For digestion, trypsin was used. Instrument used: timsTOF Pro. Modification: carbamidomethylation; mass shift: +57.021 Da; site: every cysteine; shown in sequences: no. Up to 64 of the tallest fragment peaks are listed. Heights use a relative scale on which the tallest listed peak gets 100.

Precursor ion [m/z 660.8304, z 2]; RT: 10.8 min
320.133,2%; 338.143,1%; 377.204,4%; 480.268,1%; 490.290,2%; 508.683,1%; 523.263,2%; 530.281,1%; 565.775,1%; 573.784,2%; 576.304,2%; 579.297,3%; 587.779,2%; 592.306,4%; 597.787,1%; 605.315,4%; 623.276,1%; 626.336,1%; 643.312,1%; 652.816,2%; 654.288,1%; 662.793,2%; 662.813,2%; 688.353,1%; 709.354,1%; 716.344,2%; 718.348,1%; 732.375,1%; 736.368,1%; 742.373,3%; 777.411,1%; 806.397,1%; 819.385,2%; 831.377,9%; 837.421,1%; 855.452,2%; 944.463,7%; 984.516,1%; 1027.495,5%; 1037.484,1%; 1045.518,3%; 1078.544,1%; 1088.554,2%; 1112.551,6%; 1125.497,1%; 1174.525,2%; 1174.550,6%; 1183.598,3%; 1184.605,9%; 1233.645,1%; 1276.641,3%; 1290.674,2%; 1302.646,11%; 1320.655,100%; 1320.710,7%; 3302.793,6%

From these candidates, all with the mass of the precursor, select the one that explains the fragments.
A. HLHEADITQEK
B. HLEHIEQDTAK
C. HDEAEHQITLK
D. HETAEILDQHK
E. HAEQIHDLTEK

The answer is E.

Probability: 0.90
Next best: HAEQLHDLTEK: 0.10
Assignments, assuming the first: 377.204 is y(3)+; 490.290 is y(4)+; 605.315 is y(5)+; 742.373 is y(6)+; 855.452 is y(7)+; 1112.551 is y(9)+; 1183.598 is y(10)+; 592.306 is y(10)++; 338.143 is b(3)+; 579.297 is b(5)+; 716.344 is b(6)+; 831.377 is b(7)+; 944.463 is b(8)+; 1045.518 is b(9)+; 523.263 is b(9)++; 1174.550 is b(10)+; 587.779 is b(10)++; 320.133 is b(3)-H2O+; 1027.495 is b(9)-H2O+; 688.353 is a(6)+; 1320.655 is parent+